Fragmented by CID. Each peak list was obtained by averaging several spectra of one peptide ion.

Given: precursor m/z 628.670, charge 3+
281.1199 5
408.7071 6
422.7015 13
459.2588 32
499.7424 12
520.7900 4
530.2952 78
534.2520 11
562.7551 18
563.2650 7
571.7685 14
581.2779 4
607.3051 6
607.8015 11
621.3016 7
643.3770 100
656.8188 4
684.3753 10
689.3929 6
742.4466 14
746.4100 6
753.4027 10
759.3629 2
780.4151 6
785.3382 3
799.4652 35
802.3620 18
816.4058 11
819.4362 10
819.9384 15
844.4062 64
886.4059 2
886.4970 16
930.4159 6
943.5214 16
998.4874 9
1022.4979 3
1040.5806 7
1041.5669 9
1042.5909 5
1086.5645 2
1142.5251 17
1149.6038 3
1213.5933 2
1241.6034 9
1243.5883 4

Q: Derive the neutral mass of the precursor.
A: Mass (neutral) 1882.988 Da, computed as (m/z − 1.00728) × 3.

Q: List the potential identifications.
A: VM[+15.9949]LRPAC[+57.0215]PGSGVIAGGAVR (confident, 99%)

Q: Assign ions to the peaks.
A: b7²⁺ = 422.7015, y5 = 459.2588, b9²⁺ = 499.7424, y12²⁺ = 520.7900, y6 = 530.2952, b10-H2O²⁺ = 534.2520, b11-H2O²⁺ = 562.7551, b11-H2O²⁺ 13C = 563.2650, b11²⁺ = 571.7685, b12²⁺ = 621.3016, y7 = 643.3770, b6 = 684.3753, y8 = 742.4466, b7-CH4SO = 780.4151, y9 = 799.4652, a7 = 816.4058, y17²⁺ = 819.4362, y17²⁺ 13C = 819.9384, b7 = 844.4062, y10 = 886.4970, y11 = 943.5214, b9 = 998.4874, y12 = 1040.5806, b11 = 1142.5251, a12 = 1213.5933, b12 = 1241.6034

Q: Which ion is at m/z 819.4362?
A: m/z 819.4362 is identified as y17²⁺, representing the last 17 residues (LRPACPGSGVIAGGAVR), charge 2+.

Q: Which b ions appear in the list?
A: b6, b7, b9, b11 and b12.

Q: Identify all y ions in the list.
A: y5, y6, y7, y8, y9, y10, y11, y12 and y17.